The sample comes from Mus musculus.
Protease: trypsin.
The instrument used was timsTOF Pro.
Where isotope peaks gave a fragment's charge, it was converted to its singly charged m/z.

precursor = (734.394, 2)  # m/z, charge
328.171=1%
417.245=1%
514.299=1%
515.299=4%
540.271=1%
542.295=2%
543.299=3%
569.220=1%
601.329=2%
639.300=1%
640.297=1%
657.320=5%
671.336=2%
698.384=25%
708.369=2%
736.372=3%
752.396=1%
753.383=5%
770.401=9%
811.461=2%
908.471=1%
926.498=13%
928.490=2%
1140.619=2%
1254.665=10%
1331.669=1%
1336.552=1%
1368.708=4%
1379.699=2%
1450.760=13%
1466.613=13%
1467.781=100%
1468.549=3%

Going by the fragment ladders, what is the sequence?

Given a precursor m/z of 734.394 and a charge of 2+, the neutral mass equals 1466.773 Da.

y series, C-terminal end first, starting from the mass of water plus a proton (19.018):
y(n) 417.245: +398.227 = a gap that this step does not resolve
y(n) 514.299: +97.054 = P
y(n) 601.329: +87.030 = S
y(n) 698.384: +97.055 = P
y(n) 811.461: +113.077 = L/I
y(n) 926.498: +115.037 = D
y(n) 1140.619: +214.121 = a gap that fits L/I + T (order open)
y(n) 1254.665: +114.046 = N
y(n) 1368.708: +114.043 = N
What remains between the final y ion and the whole peptide (MH+)? 99.07 = V

b series from the N-terminal end, starting value H+ (1.007):
b(n) 542.295: +541.288 = a gap that this step does not resolve
b(n) 657.320: +115.025 = D
b(n) 770.401: +113.081 = L/I

These steps get as far as VNN<gap 214.121>DLPSP<gap 398.227>, leaving the gaps open. I and L are not distinguished.

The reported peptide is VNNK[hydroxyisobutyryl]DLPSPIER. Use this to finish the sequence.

214.121 Da is K[hydroxyisobutyryl], whose residues add up to 214.132.
398.227 Da is IER, whose residues add up to 398.228.
Its calculated mass is 1466.773 Da, and the precursor gives 1466.773.

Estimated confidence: fairly confident, 90%
Fragment matches: 417.245 (y3); 514.299 (y4); 601.329 (y5); 698.384 (y6); 811.461 (y7); 926.498 (y8); 1140.619 (y9); 1254.665 (y10); 1368.708 (y11); 542.295 (b4); 657.320 (b5); 770.401 (b6); 908.471 (y8-18); 639.300 (b5-18); 640.297 (b5-17); 752.396 (b6-18); 753.383 (b6-17); 1467.781 (precursor)